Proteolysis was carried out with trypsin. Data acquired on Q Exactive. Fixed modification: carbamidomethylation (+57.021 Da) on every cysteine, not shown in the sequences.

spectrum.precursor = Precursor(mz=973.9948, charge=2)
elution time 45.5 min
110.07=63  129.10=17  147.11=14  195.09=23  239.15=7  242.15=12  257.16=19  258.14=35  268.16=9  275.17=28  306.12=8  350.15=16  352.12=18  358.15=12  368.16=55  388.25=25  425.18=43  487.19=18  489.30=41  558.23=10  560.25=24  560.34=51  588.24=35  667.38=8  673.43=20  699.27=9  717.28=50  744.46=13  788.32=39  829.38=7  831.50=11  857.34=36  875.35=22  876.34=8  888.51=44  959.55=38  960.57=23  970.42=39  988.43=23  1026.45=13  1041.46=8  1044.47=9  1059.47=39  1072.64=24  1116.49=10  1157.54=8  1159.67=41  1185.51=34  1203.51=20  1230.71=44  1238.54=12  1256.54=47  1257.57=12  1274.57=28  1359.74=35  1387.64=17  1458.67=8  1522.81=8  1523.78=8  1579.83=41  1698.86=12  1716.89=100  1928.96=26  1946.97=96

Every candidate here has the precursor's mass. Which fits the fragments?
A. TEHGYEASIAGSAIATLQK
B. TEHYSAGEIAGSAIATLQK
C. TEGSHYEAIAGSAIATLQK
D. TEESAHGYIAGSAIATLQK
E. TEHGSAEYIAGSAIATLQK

Choice A, TEHGYEASIAGSAIATLQK. Series b and y, matched ions: 29 for A, 22 for B, 20 for C, 20 for D and 24 for E.

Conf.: confident
Explained peaks:
y(1) +K: 147.11
y(2) +Q: 275.17
y(3) +L: 388.25
y(4) +T: 489.30
y(5) +A: 560.34
y(6) +I: 673.43
y(7) +A: 744.46
y(8) +S: 831.50
y(9) +G: 888.51
y(10) +A: 959.55
y(11) +I: 1072.64
y(12) +S: 1159.67
y(13) +A: 1230.71
y(14) +E: 1359.74
y(15) +Y: 1522.81
y(16) +G: 1579.83
y(17) +H: 1716.89
b(3) +TEH: 368.16
b(4) +G: 425.18
b(5) +Y: 588.24
b(6) +E: 717.28
b(7) +A: 788.32
b(8) +S: 875.35
b(9) +I: 988.43
b(10) +A: 1059.47
b(11) +G: 1116.49
b(13) +SA: 1274.57
b(14) +I: 1387.64
b(15) +A: 1458.67
y(1)-H2O: 129.10
y(2)-H2O: 257.16
y(2)-NH3: 258.14
b(3)-H2O: 350.15
b(6)-H2O: 699.27
b(8)-H2O: 857.34
b(9)-H2O: 970.42
b(10)-H2O: 1041.46
b(12)-H2O: 1185.51
b(13)-H2O: 1256.54
a(5): 560.25
precursor: 1946.97
int HG: 195.09
int LQ: 242.15
int HGY: 358.15
int EHGY: 487.19
immonium H: 110.07